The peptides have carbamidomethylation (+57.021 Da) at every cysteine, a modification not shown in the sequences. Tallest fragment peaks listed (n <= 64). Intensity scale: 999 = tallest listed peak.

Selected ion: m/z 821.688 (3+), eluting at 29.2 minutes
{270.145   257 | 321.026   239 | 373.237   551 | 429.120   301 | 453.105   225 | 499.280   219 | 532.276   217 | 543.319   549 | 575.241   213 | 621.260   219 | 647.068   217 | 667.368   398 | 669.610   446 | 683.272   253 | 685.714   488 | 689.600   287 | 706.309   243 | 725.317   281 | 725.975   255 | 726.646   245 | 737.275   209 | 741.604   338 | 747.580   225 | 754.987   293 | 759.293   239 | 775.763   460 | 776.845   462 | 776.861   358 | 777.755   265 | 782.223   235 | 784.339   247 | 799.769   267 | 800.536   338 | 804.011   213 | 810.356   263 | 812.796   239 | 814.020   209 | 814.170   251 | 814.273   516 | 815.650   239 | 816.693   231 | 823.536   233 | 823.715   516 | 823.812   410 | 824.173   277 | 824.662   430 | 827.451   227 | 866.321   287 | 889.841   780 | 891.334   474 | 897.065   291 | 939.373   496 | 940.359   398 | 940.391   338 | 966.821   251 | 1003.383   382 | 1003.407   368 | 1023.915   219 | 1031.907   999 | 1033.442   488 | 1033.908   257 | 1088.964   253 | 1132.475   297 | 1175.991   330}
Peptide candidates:
* ISSIGQVQSYMEHHCNNSTDR | very likely
Modified residues: only the fixed ones
Monoisotopic mass: 2462.0703 Da
Explained intensity: 22%
Bond coverage: 8 of 20
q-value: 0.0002
Measured neutral mass: 2462.042 Da
Termini: one end was not made by the enzyme
Annotated peaks: 706.309 y6, 866.321 y7, 1003.407 y8, 889.841 y14++, 939.373 y15++, 1031.907 y17++, 725.975 y18+++, 754.987 y19+++, 575.241 y5-NH3, 270.145 b3-H2O, 667.368 b7-H2O

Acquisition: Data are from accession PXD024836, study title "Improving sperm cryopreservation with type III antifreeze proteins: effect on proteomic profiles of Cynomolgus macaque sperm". Experimental condition: organism: Macaca fascicularis; material: sperm. The protease here was trypsin. Source instrument: timsTOF Pro.